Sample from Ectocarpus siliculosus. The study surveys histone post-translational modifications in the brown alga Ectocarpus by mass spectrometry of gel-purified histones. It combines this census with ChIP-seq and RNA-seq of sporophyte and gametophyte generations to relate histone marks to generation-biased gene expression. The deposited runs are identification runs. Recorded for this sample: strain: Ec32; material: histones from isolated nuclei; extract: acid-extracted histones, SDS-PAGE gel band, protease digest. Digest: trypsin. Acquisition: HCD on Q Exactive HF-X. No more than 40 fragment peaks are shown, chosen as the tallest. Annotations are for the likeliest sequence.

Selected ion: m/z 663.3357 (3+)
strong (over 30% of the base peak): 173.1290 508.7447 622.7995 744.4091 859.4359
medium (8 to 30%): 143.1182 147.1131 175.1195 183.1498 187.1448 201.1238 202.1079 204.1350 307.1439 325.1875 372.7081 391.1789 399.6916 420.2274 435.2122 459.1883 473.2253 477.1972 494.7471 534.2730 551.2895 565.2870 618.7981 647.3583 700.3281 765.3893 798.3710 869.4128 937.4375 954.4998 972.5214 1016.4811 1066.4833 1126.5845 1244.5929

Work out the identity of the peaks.
147.1131: y1 +K, 307.1439: y2 +C(cam), 420.2274: y3 +L, 534.2730: y4 +N, 647.3583: y5 +L, 744.4091: y6 +P, 372.7081: y6²⁺, 859.4359: y7 +D, 972.5214: y8 +L, 798.3710: b7, 399.6916: b7²⁺, 473.2253: b8²⁺ +F, 1016.4811: b9 +A, 508.7447: b9²⁺, 565.2870: b10²⁺ +L, 1244.5929: b11 +D, 622.7995: b11²⁺, 391.1789: b7-NH3²⁺, 325.1875: internal PLN

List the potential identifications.
KDREPGDFALDPLNLC(cam)K - very high, 99%

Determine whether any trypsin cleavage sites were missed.
The peptide has 2, after K1 and R3.

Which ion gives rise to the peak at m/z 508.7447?
The identity of the m/z 508.7447 peak is b9²⁺: the first 9 residues (KDREPGDFA), charge 2+.